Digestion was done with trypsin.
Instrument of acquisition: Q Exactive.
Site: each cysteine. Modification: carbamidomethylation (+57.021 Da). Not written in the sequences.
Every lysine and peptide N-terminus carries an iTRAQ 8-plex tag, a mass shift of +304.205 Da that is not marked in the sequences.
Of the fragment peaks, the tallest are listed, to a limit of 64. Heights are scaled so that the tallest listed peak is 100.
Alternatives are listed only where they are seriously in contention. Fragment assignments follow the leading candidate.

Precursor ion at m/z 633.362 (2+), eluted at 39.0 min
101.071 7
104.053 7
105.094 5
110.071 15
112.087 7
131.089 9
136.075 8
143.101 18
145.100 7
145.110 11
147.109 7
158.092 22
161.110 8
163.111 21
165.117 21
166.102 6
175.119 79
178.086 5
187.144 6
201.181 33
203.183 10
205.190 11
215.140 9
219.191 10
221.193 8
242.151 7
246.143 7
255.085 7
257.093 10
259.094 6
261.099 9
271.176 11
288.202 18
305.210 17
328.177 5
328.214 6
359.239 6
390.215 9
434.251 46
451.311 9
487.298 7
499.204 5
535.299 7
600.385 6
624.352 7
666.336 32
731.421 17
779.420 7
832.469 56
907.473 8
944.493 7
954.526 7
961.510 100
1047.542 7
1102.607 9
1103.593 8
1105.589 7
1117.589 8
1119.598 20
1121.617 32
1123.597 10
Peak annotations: no ion series assigned
Matches: unassigned
Neutral mass: 1264.709 Da